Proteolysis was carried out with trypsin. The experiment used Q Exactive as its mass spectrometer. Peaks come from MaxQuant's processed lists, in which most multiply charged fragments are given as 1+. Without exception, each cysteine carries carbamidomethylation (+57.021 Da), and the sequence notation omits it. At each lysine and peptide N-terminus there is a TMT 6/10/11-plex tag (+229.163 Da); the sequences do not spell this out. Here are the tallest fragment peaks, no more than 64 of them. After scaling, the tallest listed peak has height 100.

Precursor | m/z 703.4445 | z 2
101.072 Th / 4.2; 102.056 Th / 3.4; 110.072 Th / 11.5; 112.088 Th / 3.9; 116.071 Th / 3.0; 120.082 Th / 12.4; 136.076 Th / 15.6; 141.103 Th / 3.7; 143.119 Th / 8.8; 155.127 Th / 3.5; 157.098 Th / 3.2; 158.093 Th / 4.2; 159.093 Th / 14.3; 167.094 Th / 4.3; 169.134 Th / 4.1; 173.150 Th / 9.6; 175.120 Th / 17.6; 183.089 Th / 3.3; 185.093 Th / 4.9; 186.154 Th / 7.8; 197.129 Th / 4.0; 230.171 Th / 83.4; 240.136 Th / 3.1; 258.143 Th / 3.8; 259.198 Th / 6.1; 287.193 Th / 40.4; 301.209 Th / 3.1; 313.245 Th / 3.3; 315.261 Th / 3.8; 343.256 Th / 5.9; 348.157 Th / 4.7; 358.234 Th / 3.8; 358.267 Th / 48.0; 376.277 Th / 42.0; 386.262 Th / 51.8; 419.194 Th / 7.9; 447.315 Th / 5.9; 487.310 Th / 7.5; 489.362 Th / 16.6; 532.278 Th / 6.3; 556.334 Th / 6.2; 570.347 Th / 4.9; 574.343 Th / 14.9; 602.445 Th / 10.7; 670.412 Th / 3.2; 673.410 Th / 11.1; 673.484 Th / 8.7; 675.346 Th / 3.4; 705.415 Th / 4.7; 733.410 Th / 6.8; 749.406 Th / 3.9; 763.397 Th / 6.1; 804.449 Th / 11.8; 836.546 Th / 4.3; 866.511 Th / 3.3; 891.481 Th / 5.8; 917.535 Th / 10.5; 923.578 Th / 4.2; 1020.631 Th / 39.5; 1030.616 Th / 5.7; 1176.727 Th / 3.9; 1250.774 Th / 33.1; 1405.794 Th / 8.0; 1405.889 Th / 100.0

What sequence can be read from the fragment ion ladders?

Precursor neutral mass is 1404.874 Da (m/z 703.4445, charge state 2+).

y ions, from the C-terminus, starting at water plus a proton (19.018):
y1 376.277: +357.259 = K(+229.16)
y2 489.362: +113.085 = L/I
y3 602.445: +113.083 = L/I
y4 673.484: +71.039 = A
y5 836.546: +163.062 = Y
y6 923.578: +87.032 = S
y7 1020.631: +97.053 = P
Delta mass, final y ion to intact peptide (MH+): 385.25 = a mass that would fit R, or G + V, after taking off the terminal +229.16

b ions in order from the N-terminus, measured from a proton (1.007):
b1 287.193: +286.186 = G with the terminal +229.16
b2 386.262: +99.069 = V
b4 570.347: +184.085 = a mass that would fit P + S
b5 733.410: +163.063 = Y
b6 804.449: +71.039 = A
b7 917.535: +113.086 = L/I
b8 1030.616: +113.081 = L/I
From the end of the b ladder to the whole peptide (MH+, less water): 357.26 = K(+229.16)

Peptide matched to the spectrum: GVPSYALLK, computed mass 1404.875 Da. The steps do not tell L from I, so the letters chosen there are not shown by the ladders.

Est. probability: 99%
Peak assignments: Y immonium at 136.076, internal PS-CO at 157.098, internal VP-CO at 169.134, internal PS at 185.093, internal VP at 197.129, tag ion at 230.171, a1 at 259.198, b1 at 287.193, internal PSY at 348.157, a2 at 358.267, y1 at 376.277, b2 at 386.262, internal PSYA at 419.194, y2 at 489.362, internal PSYAL at 532.278, b4 at 570.347, y3 at 602.445, y4 at 673.484, a5 at 705.415, b5 at 733.410, b6 at 804.449, y5 at 836.546, b7 at 917.535, y6 at 923.578, y7 at 1020.631, b8 at 1030.616, precursor at 1405.889